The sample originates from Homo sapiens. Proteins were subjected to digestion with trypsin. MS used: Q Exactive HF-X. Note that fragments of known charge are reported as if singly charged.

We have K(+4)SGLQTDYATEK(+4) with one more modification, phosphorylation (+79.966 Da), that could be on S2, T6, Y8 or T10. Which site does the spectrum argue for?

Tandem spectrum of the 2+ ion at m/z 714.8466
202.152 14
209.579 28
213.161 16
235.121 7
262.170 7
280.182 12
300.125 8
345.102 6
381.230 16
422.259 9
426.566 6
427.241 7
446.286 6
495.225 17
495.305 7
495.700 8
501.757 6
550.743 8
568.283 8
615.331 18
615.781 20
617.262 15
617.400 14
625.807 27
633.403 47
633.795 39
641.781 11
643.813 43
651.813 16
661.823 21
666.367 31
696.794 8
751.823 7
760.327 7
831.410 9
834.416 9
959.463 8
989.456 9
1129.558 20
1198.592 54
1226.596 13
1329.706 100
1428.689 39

site: S2 | peptide: K(+4)S(ph)GLQTDYATEK(+4). The evidence from y7 at 831.410, y8 at 959.463 and y10 at 1129.558 fits S2 and not T6. y5 at 615.331, y7 at 831.410 and y10 at 1129.558 can be matched with the modification on S2, but not with it on Y8. The observation of y3 at 381.230, y5 at 615.331 and y10 at 1129.558 is consistent with S2 and inconsistent with T10.

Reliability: 0.98
Matched peaks:
202.152 b2-H3PO4
262.170 y2-H2O
280.182 y2
300.125 b2
381.230 y3
615.331 y5
831.410 y7
959.463 y8
1129.558 y10
1198.592 y11-H3PO4
1428.689 p